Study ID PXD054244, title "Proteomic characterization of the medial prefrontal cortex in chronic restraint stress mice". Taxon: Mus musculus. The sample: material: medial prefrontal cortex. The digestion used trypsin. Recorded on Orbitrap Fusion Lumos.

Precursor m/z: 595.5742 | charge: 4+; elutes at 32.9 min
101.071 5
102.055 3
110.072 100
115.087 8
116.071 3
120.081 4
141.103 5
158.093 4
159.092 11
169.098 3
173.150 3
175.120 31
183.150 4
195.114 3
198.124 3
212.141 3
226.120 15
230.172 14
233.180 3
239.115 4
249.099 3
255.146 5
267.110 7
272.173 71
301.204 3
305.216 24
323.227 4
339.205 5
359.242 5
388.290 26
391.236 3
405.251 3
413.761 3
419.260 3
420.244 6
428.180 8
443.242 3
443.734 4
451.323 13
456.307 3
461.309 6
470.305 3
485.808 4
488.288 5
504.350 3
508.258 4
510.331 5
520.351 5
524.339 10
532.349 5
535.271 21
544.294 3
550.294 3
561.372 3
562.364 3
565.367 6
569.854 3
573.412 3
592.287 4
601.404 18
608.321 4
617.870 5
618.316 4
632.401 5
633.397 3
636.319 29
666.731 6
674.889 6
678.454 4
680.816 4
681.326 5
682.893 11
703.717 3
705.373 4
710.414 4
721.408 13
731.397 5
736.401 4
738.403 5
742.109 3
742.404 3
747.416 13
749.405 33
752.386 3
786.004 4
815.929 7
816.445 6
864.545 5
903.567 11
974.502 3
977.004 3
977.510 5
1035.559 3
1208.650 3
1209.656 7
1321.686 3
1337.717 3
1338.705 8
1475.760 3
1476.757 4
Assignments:
* 175.120 = y1 +R
* 359.242 = y3 +AI
* 488.288 = y4 +E
* 510.331 = y6++ +VK(+304.21)
* 682.893 = y9++ +TED
* 747.416 = y10++ +E
* 544.294 = y11+++ +H
* 420.244 = b1 +(+304.21)-D
* 535.271 = b2 +D
* 636.319 = b3 +T
* 749.405 = b4 +L
* 443.734 = b5++ +H
* 508.258 = b6++ +E
* 680.816 = b9++ +TED
* 158.093 = y1-NH3
* 903.567 = y5-NH3
* 738.403 = y10-H2O++
* 731.397 = b4-H2O
* 608.321 = a3
* 721.408 = a4
* 633.397 = int K(+304.21)EA
* 102.055 = imm(E)
* 110.072 = imm(H)
* 305.216 = intact tag
Candidates:
1. (+304.21)-DDTLHETEDVK(+304.21)EAIR - 0.99
Precursor error: +4.3 ppm; Protein match: Cytochrome b-c1 complex subunit 7 (Uqcrb, Q9D855); Position in protein: 35-49; Order not fixed by the main ion series: T7-D9, V10-K11, A13-I14